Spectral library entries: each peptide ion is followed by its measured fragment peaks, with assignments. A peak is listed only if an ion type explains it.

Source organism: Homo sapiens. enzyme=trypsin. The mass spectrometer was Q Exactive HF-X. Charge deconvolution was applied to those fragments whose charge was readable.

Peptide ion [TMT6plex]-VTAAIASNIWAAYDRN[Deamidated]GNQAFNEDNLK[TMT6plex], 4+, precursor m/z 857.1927
mz[101.07]=9 "Imm-Q"
mz[102.06]=9 "Imm-E"
mz[120.08]=43 "Imm-F"
mz[136.08]=36 "Imm-Y"
mz[159.08]=4 "internal AS"
mz[159.09]=37 "Imm-W"
mz[200.14]=5 "internal NI-CO"
mz[202.08]=7 "internal SN"
mz[228.14]=4 "internal NI"
mz[230.17]=100 "tag ion"
mz[244.09]=6 "internal NE"
mz[255.11]=4 "internal ASN-H2O"
mz[273.12]=5 "internal ASN"
mz[301.24]=8 "a(1)"
mz[329.24]=16 "b(1)"
mz[376.28]=66 "y(1)"
mz[430.29]=7 "b(2)"
mz[473.33]=5 "a(3)"
mz[489.36]=20 "y(2)"
mz[572.36]=58 "b(4)"
mz[586.38]=5 "y(3)-NH3"
mz[603.40]=20 "y(3)"
mz[685.45]=55 "b(5)"
mz[718.43]=19 "y(4)"
mz[756.49]=38 "b(6)"
mz[825.51]=17 "b(7)-H2O"
mz[843.52]=11 "b(7)"
mz[847.48]=9 "y(5)"
mz[939.55]=11 "b(8)-H2O"
mz[957.56]=20 "b(8)"
mz[961.52]=9 "y(6)"
mz[1070.64]=9 "b(9)"
mz[1108.59]=6 "y(7)"
mz[1256.73]=5 "b(10)"
mz[1478.75]=5 "y(11)"
mz[2099.00]=6 "y(16)"
mz[2153.02]=6 "y(17)-NH3"
mz[2170.04]=9 "y(17)"
mz[2356.12]=6 "y(18)"
Confidence: 85%
Lower-ranked matches: [TMT6plex]-VTAAIASNIWAAYDRNGN[Deamidated]QAFNEDNLK[TMT6plex] (prob. 5%)

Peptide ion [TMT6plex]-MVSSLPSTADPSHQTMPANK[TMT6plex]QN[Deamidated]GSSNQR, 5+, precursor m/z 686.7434
mz[101.07]=3 "Imm-Q"
mz[104.05]=3 "Imm-M"
mz[110.07]=26 "Imm-H"
mz[157.10]=15 "internal PS-CO"
mz[167.08]=9 "internal PS-H2O"
mz[169.10]=2 "internal PA"
mz[171.08]=2 "internal ST-H2O"
mz[175.12]=12 "y(1)"
mz[185.09]=13 "internal PS"
mz[189.09]=3 "internal ST"
mz[225.10]=3 "internal SH"
mz[230.11]=2 "internal QT"
mz[230.17]=39 "tag ion"
mz[266.13]=7 "internal HQ"
mz[268.13]=9 "internal PST-H2O"
mz[286.14]=3 "internal PST"
mz[288.12]=4 "internal TAD"
mz[303.18]=3 "y(2)"
mz[304.14]=4 "internal PSH-H2O"
mz[322.15]=5 "internal PSH"
mz[333.22]=4 "a(1)"
mz[353.16]=2 "internal SHQ"
mz[361.21]=22 "b(1)"
mz[375.15]=3 "internal STAD"
mz[432.29]=4 "a(2)"
mz[450.21]=7 "internal PSHQ"
mz[460.28]=20 "b(2)"
mz[472.21]=14 "internal PSTAD"
mz[529.30]=11 "b(3)-H2O"
mz[547.31]=31 "b(3)"
mz[551.26]=4 "internal PSHQT"
mz[606.35]=17 "a(4)"
mz[616.33]=60 "b(4)-H2O"
mz[634.34]=100 "b(4)"
mz[648.31]=65 "y(6)"
mz[682.30]=5 "internal PSHQTM"
mz[719.43]=15 "a(5)"
mz[729.42]=12 "b(5)-H2O"
mz[747.43]=33 "b(5)"
mz[763.34]=13 "y(7)"
mz[883.49]=8 "internal PANK[TMT6plex]QN[Deamidated]"
mz[891.39]=3 "y(8)"
mz[1248.65]=4 "y(9)"
mz[1362.70]=7 "y(10)"
mz[1433.73]=5 "y(11)"
mz[1513.76]=7 "y(12)-NH3"
mz[1530.79]=97 "y(12)"
mz[1661.83]=18 "y(13)"
mz[1745.86]=4 "y(14)-NH3"
mz[1762.88]=34 "y(14)"
mz[1873.91]=17 "y(15)-NH3"
mz[1890.93]=22 "y(15)"
mz[2009.98]=2 "y(16)-H2O"
mz[2027.99]=23 "y(16)"
mz[2097.01]=2 "y(17)-H2O"
mz[2195.06]=14 "y(18)-NH3"
mz[2212.08]=33 "y(18)"
mz[2398.14]=4 "y(20)"
mz[2481.18]=3 "y(21)-H2O"
mz[2569.21]=3 "y(22)-NH3"
Confidence: 99%

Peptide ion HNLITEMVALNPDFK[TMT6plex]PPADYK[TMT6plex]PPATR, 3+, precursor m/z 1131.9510
mz[110.07]=77 "Imm-H"
mz[136.08]=2 "Imm-Y"
mz[175.12]=11 "y(1)"
mz[200.14]=9 "internal NL-CO"
mz[213.09]=3 "internal PD"
mz[224.11]=6 "a(2)"
mz[228.13]=12 "internal NL"
mz[230.17]=56 "tag ion"
mz[231.10]=7 "internal TE"
mz[231.12]=2 "internal MV"
mz[234.10]=4 "b(2)-H2O"
mz[235.08]=17 "b(2)-NH3"
mz[252.11]=100 "b(2)"
mz[302.15]=2 "internal MVA"
mz[326.17]=2 "internal ITE-H2O"
mz[337.20]=4 "a(3)"
mz[341.22]=6 "internal NLI"
mz[344.18]=2 "internal ITE"
mz[347.18]=63 "b(3)-H2O"
mz[348.17]=5 "b(3)-NH3"
mz[360.16]=2 "internal EMV"
mz[362.14]=7 "internal TEM"
mz[365.19]=53 "b(3)"
mz[381.18]=2 "internal PPAD"
mz[444.26]=4 "y(4)"
mz[450.28]=11 "a(4)"
mz[461.21]=3 "internal TEMV"
mz[477.34]=2 "internal FK[TMT6plex]-CO"
mz[478.28]=18 "b(4)"
mz[505.34]=11 "internal FK[TMT6plex]"
mz[521.33]=3 "internal YK[TMT6plex]"
mz[524.28]=5 "y(5)-NH3"
mz[541.31]=35 "y(5)"
mz[561.32]=6 "b(5)-H2O"
mz[579.33]=3 "b(5)"
mz[690.36]=5 "b(6)-H2O"
mz[708.37]=9 "b(6)"
mz[717.42]=12 "internal PDFK[TMT6plex]"
mz[839.41]=10 "b(7)"
mz[898.57]=3 "y(6)"
mz[901.50]=9 "internal PPADYK[TMT6plex]"
mz[938.48]=6 "b(8)"
mz[1009.52]=6 "b(9)"
mz[1061.63]=56 "y(7)"
mz[1176.66]=4 "y(8)"
mz[1236.64]=2 "b(11)"
mz[1344.75]=5 "y(10)"
mz[1345.75]=6 "y(10) isotope"
mz[1424.78]=10 "y(11)-NH3"
mz[1441.80]=93 "y(11)"
mz[1799.06]=12 "y(12)"
mz[1929.11]=3 "y(13)-NH3"
mz[1946.13]=38 "y(13)"
mz[2044.13]=3 "y(14)-NH3"
mz[2141.19]=3 "y(15)-NH3"
mz[2158.21]=37 "y(15)"
mz[2555.45]=5 "y(19)"
Confidence: 99%